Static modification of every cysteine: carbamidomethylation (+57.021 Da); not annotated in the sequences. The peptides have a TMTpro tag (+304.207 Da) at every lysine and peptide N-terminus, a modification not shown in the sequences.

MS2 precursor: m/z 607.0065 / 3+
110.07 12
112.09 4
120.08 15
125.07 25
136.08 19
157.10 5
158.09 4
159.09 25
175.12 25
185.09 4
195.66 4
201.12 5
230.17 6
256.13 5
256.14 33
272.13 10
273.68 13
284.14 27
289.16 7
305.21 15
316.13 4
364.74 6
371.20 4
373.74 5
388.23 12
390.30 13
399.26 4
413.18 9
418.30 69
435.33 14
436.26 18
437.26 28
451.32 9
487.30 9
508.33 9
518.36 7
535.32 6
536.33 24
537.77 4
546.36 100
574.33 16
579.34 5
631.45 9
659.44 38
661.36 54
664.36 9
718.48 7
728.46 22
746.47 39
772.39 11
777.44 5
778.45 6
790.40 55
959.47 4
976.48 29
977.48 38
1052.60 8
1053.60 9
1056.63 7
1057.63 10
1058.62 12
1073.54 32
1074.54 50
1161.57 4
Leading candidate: LQLSPWESSVVNR
Confidence: confident
Competing matches: -
Formula: C75[13C]7H132N20[15N]2O24
Mass error: +0.9 ppm
Backbone bonds with an ion: 12 of 12
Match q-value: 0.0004
Source protein: Ensconsin (MAP7, Q14244)
Protein positions: 216-228
Taxon: Homo sapiens
Precursor neutral mass: 1817.998 Da
Residues whose order the peaks leave open: none
Explained peaks:
110.07 12 ?
112.09 4 imm. R-17
120.08 15 ?
125.07 25 ?
136.08 19 ?
157.10 5 int. SP-28
158.09 4 y1-17
159.09 25 imm. W
175.12 25 y1
185.09 4 int. SP
195.66 4 ?
201.12 5 int. LS
230.17 6 ?
256.13 5 ?
256.14 33 int. PW-28
272.13 10 y2-17
273.68 13 ?
284.14 27 int. PW
289.16 7 y2
305.21 15 intact tag
316.13 4 int. WE
364.74 6 ?
371.20 4 y3-17
373.74 5 ?
388.23 12 y3
390.30 13 a1
399.26 4 ?
413.18 9 int. PWE
418.30 69 b1
435.33 14 ?
436.26 18 ?
437.26 28 ?
451.32 9 ?
487.30 9 y4
508.33 9 ?
518.36 7 a2
535.32 6 ?
536.33 24 ?
537.77 4 ?
546.36 100 b2
574.33 16 y5
579.34 5 ?
631.45 9 a3
659.44 38 b3
661.36 54 y6
664.36 9 ?
718.48 7 a4
728.46 22 b4-18
746.47 39 b4
772.39 11 y7-18
777.44 5 ?
778.45 6 ?
790.40 55 y7
959.47 4 ?
976.48 29 y8
977.48 38 ?
1052.60 8 ?
1053.60 9 ?
1056.63 7 ?
1057.63 10 ?
1058.62 12 ?
1073.54 32 y9
1074.54 50 ?
1161.57 4 ?

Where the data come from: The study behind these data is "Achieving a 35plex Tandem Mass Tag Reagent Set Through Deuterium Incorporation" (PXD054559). Species: Homo sapiens. Digestion was done with trypsin. MS/MS fragmentation: HCD.